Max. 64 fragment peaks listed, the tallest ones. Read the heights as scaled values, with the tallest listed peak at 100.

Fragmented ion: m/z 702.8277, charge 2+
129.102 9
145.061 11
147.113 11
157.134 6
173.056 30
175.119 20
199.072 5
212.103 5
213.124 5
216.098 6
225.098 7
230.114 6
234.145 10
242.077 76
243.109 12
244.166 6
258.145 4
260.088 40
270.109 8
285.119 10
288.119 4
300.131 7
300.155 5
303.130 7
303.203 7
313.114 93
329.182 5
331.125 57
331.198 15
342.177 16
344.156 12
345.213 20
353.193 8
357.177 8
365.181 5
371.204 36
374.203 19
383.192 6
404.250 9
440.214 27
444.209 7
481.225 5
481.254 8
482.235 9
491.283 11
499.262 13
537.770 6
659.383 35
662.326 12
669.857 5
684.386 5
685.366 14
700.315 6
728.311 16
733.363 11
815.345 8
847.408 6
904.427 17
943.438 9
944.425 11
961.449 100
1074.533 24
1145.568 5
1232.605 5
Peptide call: [Carbamyl]-ESAIGGNAYQHSK 99%
Modified residues: carbamylation on the N-terminus; Explained intensity: 68%; Backbone bonds with an ion: 12 of 12; Protein match: Dynein light chain Tctex-type 1 (DYNLT1, P63172); Species: Homo sapiens; Observed mass: 1403.641 Da
Marked peaks: 147.113 (y1); 234.145 (y2); 371.204 (y3); 499.262 (y4); 662.326 (y5); 733.363 (y6); 847.408 (y7); 904.427 (y8); 961.449 (y9); 481.225 (y9++); 1074.533 (y10); 537.770 (y10++); 1145.568 (y11); 1232.605 (y12); 173.056 (b1); 260.088 (b2); 331.125 (b3); 444.209 (b4); 129.102 (y1-H2O); 353.193 (y3-H2O); 481.254 (y4-H2O); 482.235 (y4-NH3); 943.438 (y9-H2O); 944.425 (y9-NH3); 242.077 (b2-H2O); 313.114 (b3-H2O); 145.061 (a1); 303.130 (a3); 225.098 (internal HS); 243.109 (internal GNA); 300.131 (internal GGNA); 329.182 (internal SAIG); 342.177 (internal IGGN)

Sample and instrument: Sample organism: Homo sapiens. Conditions of this sample: clinical group: histologically normal; time: adult; material: monocytes; extract: basic reversed-phase peptide fractionation; method: basic reversed-phase fractionation, LTQ Orbitrap Elite; fraction: 12. The data were collected using HCD fragmentation.